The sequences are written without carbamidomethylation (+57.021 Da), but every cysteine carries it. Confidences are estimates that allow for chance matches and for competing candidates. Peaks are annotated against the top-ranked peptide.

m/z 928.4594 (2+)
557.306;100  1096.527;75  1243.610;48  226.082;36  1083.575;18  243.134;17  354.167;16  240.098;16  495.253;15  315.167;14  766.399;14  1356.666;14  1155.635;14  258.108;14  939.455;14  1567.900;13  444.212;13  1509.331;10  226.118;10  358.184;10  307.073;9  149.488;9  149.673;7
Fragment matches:
495.253: y4
766.399: y7 +TGI
1096.527: y11
1243.610: y12 +F
1356.666: y13 +L
258.108: b2 +QE
240.098: b2-18
354.167: b3-17
243.134: int(EL)
Rank 1: QELELFGTGN(+0.98)TGINFSK (85%)
PTMs: deamidation on N10; Precursor mass error: +2.3 ppm; Matched intensity: 45%; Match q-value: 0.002

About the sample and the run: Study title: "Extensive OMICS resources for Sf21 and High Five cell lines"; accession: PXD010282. Species in the dataset: Spodoptera frugiperda and Trichoplusia ni. Sample conditions: strain: High Five; material: cells; extract: tryptic peptides, high pH reversed-phase prefractionated; method: MaxQuant Andromeda peak list, HCD FTMS. Enzyme used for proteolysis: trypsin. Fragment m/z values are singly charged equivalents where a charge could be assigned, and as recorded otherwise.